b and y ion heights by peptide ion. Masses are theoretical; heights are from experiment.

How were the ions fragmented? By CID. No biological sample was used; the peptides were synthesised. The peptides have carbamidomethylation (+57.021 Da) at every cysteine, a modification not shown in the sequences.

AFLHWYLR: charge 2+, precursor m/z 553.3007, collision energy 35
[
{175.119, 4} [y1]
{219.113, 13} [b2]
{288.203, 6} [y2]
{332.197, 3} [b3]
{387.706, 83} [y5^2]
{444.248, 63} [y6^2]
{451.266, 30} [y3]
{469.256, 24} [b4]
{517.782, 20} [y7^2]
{637.346, 100} [y4]
{655.335, 12} [b5]
{774.405, 68} [y5]
{818.398, 6} [b6]
{887.489, 27} [y6]
{931.482, 9} [b7]
]

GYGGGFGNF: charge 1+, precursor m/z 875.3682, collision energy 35
[
{280.129, 3} [y2]
{337.151, 4} [y3]
{392.156, 2} [b5]
{484.219, 20} [y4]
{539.225, 38} [b6]
{541.241, 14} [y5]
{596.246, 12} [b7]
{598.262, 20} [y6]
{655.283, 100} [y7]
{710.289, 38} [b8]
{818.347, 3} [y8]
]

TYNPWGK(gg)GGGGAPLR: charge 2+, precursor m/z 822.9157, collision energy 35
[
{265.118, 2} [b2]
{379.161, 2} [b3]
{385.256, 14} [y3]
{456.293, 4} [y4]
{476.214, 3} [b4]
{492.273, 1} [y10^2]
{509.741, 2} [b8^2]
{513.314, 3} [y5]
{566.762, 1} [b10^2]
{570.336, 6} [y6]
{585.312, 12} [y11^2]
{627.357, 10} [y7]
{633.839, 100} [y12^2]
{662.293, 3} [b5]
{684.379, 42} [y8]
{690.860, 64} [y13^2]
{719.315, 3} [b6]
{772.392, 6} [y14^2]
{926.517, 10} [y9]
{961.453, 16} [b7]
{983.538, 26} [y10]
{1018.474, 2} [b8]
{1075.496, 2} [b9]
{1132.517, 2} [b10]
{1169.617, 6} [y11]
{1189.538, 1} [b11]
{1260.576, 9} [b12]
{1266.670, 27} [y12]
{1380.713, 3} [y13]
{1470.712, 3} [b14]
]

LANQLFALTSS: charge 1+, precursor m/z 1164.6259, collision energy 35
[
{427.230, 1} [b4]
{478.251, 1} [y5]
{540.314, 11} [b5]
{625.319, 8} [y6]
{687.382, 18} [b6]
{738.403, 4} [y7]
{758.420, 35} [b7]
{866.462, 5} [y8]
{871.504, 100} [b8]
{972.551, 85} [b9]
{980.505, 6} [y9]
{1059.583, 54} [b10]
]

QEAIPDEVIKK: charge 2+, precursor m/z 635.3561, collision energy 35
[
{258.108, 5} [b2]
{329.146, 10} [b3]
{414.745, 5} [y7^2]
{442.230, 14} [b4]
{506.806, 5} [y9^2]
{562.303, 5} [b10^2]
{571.327, 10} [y10^2]
{616.403, 24} [y5]
{828.483, 100} [y7]
{941.567, 10} [y8]
{1012.604, 14} [y9]
{1123.599, 5} [b10]
]

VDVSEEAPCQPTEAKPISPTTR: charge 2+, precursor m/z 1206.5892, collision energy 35
[
{474.267, 7} [y4]
{561.299, 12} [y5]
{600.833, 2} [y11^2]
{659.288, 1} [b6]
{674.383, 1} [y6]
{713.388, 6} [y13^2]
{730.325, 6} [b7]
{771.436, 100} [y7]
{793.404, 1} [y14^2]
{841.930, 40} [y15^2]
{877.449, 25} [y16^2]
{899.531, 14} [y8]
{970.568, 21} [y9]
{987.409, 1} [b9]
{1006.491, 4} [y18^2]
{1099.611, 69} [y10]
{1115.467, 8} [b10]
{1297.711, 42} [y12]
{1425.770, 7} [y13]
{1442.610, 3} [b13]
{1513.647, 4} [b14]
{1585.800, 1} [y14]
{1641.742, 3} [b15]
{1682.853, 33} [y15]
{1753.890, 4} [y16]
{1851.879, 3} [b17]
]

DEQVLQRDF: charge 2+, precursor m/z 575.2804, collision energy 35
[
{166.086, 6} [y1]
{245.077, 14} [b2]
{281.113, 20} [y2]
{283.140, 3} [y4^2]
{339.682, 7} [y5^2]
{373.135, 39} [b3]
{389.216, 2} [y6^2]
{435.227, 14} [b7^2]
{437.214, 71} [y3]
{453.246, 36} [y7^2]
{472.204, 60} [b4]
{492.741, 90} [b8^2]
{565.273, 100} [y4]
{585.288, 26} [b5]
{678.357, 89} [y5]
{713.346, 26} [b6]
{777.425, 34} [y6]
{869.448, 37} [b7]
{905.484, 12} [y7]
{984.474, 20} [b8]
]

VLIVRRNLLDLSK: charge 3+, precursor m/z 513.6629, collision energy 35
[
{147.113, 1} [y1]
{213.160, 2} [b2]
{234.145, 4} [y2]
{347.229, 21} [y3]
{369.261, 2} [b6^2]
{426.282, 2} [b7^2]
{462.256, 1} [y4]
{479.788, 2} [y8^2]
{482.824, 3} [b8^2]
{539.366, 3} [b9^2]
{557.838, 1} [y9^2]
{575.340, 1} [y5]
{581.413, 2} [b5]
{596.880, 100} [b10^2]
{653.422, 26} [b11^2]
{663.914, 4} [y11^2]
{688.424, 15} [y6]
{696.938, 37} [b12^2]
{720.456, 3} [y12^2]
]

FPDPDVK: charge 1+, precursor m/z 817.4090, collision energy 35
[
{246.181, 16} [y2]
{360.155, 6} [b3]
{361.208, 2} [y3]
{457.208, 2} [b4]
{458.261, 100} [y4]
{572.235, 39} [b5]
{573.288, 12} [y5]
{670.341, 5} [y6]
{671.304, 43} [b6]
]

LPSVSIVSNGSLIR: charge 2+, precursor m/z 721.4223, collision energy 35
[
{211.144, 1} [b2]
{288.203, 4} [y2]
{298.176, 4} [b3]
{397.245, 7} [b4]
{401.287, 4} [y3]
{484.277, 10} [b5]
{488.319, 5} [y4]
{545.341, 15} [y5]
{597.361, 13} [b6]
{616.354, 2} [y12^2]
{659.383, 25} [y6]
{664.880, 47} [y13^2]
{696.429, 10} [b7]
{746.416, 79} [y7]
{783.461, 3} [b8]
{845.484, 100} [y8]
{897.504, 3} [b9]
{954.525, 2} [b10]
{958.568, 33} [y9]
{1041.557, 2} [b11]
{1045.600, 81} [y10]
{1144.668, 12} [y11]
{1154.642, 3} [b12]
{1231.700, 22} [y12]
{1267.726, 4} [b13]
{1328.753, 1} [y13]
]

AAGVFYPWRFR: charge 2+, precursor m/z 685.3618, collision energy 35
[
{200.103, 7} [b3]
{299.171, 17} [b4]
{322.187, 20} [y2]
{381.214, 28} [y5^2]
{446.240, 20} [b5]
{462.746, 26} [y6^2]
{478.288, 7} [y3]
{536.280, 43} [y7^2]
{585.814, 15} [y8^2]
{609.303, 17} [b6]
{614.325, 48} [y9^2]
{649.843, 11} [y10^2]
{664.368, 15} [y4]
{761.421, 100} [y5]
{924.484, 30} [y6]
{1048.536, 24} [b9]
{1071.552, 35} [y7]
{1195.605, 39} [b10]
]